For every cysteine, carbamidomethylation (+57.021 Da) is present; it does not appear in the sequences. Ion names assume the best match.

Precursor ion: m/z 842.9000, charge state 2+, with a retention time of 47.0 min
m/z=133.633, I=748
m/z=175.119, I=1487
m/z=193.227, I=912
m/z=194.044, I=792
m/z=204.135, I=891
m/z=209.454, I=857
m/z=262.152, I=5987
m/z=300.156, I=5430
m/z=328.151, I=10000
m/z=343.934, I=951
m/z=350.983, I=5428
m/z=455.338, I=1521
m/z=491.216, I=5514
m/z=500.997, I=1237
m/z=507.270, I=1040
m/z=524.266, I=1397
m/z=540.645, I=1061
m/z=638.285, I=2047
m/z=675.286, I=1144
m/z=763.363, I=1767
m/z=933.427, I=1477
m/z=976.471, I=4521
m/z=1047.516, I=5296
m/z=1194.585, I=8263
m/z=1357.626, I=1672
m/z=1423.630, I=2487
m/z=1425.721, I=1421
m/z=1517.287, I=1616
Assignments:
175.119 y1
262.152 y2
763.363 y6
976.471 y8
1047.516 y9
524.266 y9++
1194.585 y10
1357.626 y11
328.151 b3
491.216 b4
638.285 b5
1423.630 b12
300.156 a3
Putative peptide: [+42.0106]-GDLYFANVEEKDSR (prob. 99%)
Theoretical neutral mass: 1683.7740 Da
Precursor error: +6.8 ppm
Matched intensity: 73%
Residues whose order the peaks leave open: G1-L3, N7-V8, E9-D12

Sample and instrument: The biological material was derived from Homo sapiens. Protein cleavage by trypsin. The fragmentation method was HCD.